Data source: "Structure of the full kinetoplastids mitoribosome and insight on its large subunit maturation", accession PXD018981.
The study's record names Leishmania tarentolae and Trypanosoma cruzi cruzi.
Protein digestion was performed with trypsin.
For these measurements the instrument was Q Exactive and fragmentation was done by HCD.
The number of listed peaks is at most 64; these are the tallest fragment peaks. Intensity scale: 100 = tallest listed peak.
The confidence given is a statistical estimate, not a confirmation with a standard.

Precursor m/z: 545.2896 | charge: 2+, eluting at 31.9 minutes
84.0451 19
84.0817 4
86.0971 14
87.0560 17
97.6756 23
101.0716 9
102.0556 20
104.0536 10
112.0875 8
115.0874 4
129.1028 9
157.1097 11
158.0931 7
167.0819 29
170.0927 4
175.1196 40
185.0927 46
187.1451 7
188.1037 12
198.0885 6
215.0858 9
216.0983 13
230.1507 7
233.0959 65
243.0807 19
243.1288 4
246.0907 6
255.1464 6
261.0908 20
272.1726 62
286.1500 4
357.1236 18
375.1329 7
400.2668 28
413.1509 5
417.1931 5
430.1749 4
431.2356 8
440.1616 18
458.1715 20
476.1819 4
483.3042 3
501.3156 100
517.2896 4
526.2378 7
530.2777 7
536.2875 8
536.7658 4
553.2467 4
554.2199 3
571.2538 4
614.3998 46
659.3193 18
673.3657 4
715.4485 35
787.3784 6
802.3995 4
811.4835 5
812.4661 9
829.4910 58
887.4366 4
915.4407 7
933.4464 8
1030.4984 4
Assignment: EMNTLTKPR
Chance of being right: 99%
Modified residues: none
Chemical formula: C45H80N14O15S
Calculated mass: 1088.5648 Da
Matched intensity: 73%
Protein's organism: Leishmania tarentolae
Measured neutral mass: 1088.565 Da
Marked peaks: imm. E-H2O = 84.0451, imm. K-NH3 = 84.0817, imm. L/I = 86.0971, imm. N = 87.0560, a_1 = 102.0556, imm. M = 104.0536, imm. R-NH3 = 112.0875, y_1-H2O = 157.1097, y_1-NH3 = 158.0931, y_1 = 175.1196, NT-CO internal = 188.1037, NT-H2O internal = 198.0885, NT internal = 216.0983, TK internal = 230.1507, a_2 = 233.0959, b_2-H2O = 243.0807, MN internal = 246.0907, y_2-NH3 = 255.1464, b_2 = 261.0908, y_2 = 272.1726, b_3-H2O = 357.1236, b_3 = 375.1329, y_3 = 400.2668, b_4-H2O = 458.1715, b_4 = 476.1819, y_4-H2O = 483.3042, y_4 = 501.3156, precursor-H2O^2 = 536.2875, b_5-H2O = 571.2538, y_5 = 614.3998, y_6 = 715.4485, y_7-H2O = 811.4835, y_7-NH3 = 812.4661, y_7 = 829.4910